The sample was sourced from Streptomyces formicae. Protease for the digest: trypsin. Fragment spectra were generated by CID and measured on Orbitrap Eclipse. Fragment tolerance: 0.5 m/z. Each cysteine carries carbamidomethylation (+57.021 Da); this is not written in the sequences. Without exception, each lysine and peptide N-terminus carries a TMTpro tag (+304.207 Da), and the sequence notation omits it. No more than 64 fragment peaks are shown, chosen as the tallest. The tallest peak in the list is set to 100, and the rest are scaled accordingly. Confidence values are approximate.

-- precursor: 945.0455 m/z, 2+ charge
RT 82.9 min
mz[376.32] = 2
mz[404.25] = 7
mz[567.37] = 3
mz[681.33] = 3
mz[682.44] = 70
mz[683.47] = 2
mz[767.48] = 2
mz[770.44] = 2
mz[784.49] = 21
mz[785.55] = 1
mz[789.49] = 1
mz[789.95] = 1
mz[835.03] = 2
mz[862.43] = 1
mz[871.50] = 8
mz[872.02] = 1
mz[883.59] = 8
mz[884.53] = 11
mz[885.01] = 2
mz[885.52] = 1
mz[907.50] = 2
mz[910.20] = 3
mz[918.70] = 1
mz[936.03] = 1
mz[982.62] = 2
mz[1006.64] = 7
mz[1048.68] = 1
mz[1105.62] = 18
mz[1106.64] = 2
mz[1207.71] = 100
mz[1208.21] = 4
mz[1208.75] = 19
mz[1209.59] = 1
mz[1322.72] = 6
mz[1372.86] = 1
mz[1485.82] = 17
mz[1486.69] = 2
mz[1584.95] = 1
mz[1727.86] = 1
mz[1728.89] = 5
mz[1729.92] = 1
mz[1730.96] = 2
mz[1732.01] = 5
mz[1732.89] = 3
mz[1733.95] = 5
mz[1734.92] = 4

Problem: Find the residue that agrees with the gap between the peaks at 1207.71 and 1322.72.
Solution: Gap of 115.01 observed, consistent with residue mass 115.03 for aspartate (D).

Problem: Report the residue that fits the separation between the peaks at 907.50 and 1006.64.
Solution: The two peaks differ by 99.14; this matches valine (V), residue mass 99.07.

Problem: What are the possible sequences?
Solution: VYDPQVVPGLLQTR
Probability correct: 99%

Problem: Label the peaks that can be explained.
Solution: 784.49 = y7, 883.59 = y8, 1207.71 = y11, 1322.72 = y12, 1485.82 = y13, 567.37 = b2, 682.44 = b3, 907.50 = b5, 1006.64 = b6, 1105.62 = b7, 1372.86 = b10, 376.32 = a1, 683.47 = b3 isotope, 785.55 = y7 isotope, 1106.64 = b7 isotope, 1486.69 = y13 isotope

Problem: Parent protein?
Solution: Putative DNA-binding protein (KY5_3491, A0A291Q9Y5), residues 112 to 125.